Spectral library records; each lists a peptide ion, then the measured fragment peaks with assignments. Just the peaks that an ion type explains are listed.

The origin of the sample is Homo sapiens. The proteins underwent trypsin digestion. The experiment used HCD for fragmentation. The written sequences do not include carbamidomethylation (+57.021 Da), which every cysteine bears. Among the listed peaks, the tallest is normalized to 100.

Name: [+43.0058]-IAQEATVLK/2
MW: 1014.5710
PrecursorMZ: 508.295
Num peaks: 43
101.072 6 immonium Q
129.103 100 a1
130.087 6 y1-NH3
147.113 14 y1
157.098 36 b1
173.129 1 internal TV-CO
183.114 7 internal TV-H2O
185.166 2 internal VL-CO
200.104 10 internal AQ
201.124 3 internal TV
213.160 2 internal VL
228.135 8 b2
242.187 2 y2-H2O
254.151 7 internal ATV-H2O
258.110 5 internal QE
260.198 17 y2
272.162 2 internal ATV
284.125 6 internal EAT-H2O
302.136 4 internal EAT
311.137 2 internal AQE-H2O
329.147 10 internal AQE
339.169 2 b3-NH3
356.198 1 b3
359.267 10 y3
385.244 1 internal ATVL
385.725 12 y7-H2O 2+
400.184 3 internal AQEA
401.204 3 internal EATV
430.196 2 internal QEAT
460.315 11 y4
468.213 2 b4-NH3
485.236 2 b4
513.343 2 y5-H2O
531.353 16 y5
642.385 3 y6-H2O
660.397 24 y6
738.383 2 b7-H2O
770.448 4 y7-H2O
771.429 16 y7-NH3
788.455 15 y7
841.482 3 y8-H2O
842.467 5 y8-NH3
859.493 41 y8
How sure: confident

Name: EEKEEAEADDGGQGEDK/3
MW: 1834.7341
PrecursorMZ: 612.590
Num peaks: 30
129.102 39 y1-H2O
130.086 8 y1-NH3
147.113 26 y1
159.076 5 internal AD-CO
187.071 27 internal AD
201.087 26 internal EA
231.061 8 internal DD
231.096 5 a2
241.086 6 b2-H2O
262.140 40 y2
302.100 7 internal ADD
330.129 11 internal EEA
369.177 10 b3-H2O
448.204 52 y4
498.220 21 b4-H2O
627.266 34 b5-H2O
633.286 28 y6
645.276 6 b5
673.280 7 y7-NH3
690.305 100 y7
698.304 38 b6-H2O
716.311 8 b6
787.323 10 y8-H2O
805.336 56 y8
827.341 30 b7-H2O
845.355 7 b7
898.375 6 b8-H2O
903.345 8 y9-NH3
920.361 57 y9
991.393 19 y10
How sure: fairly confident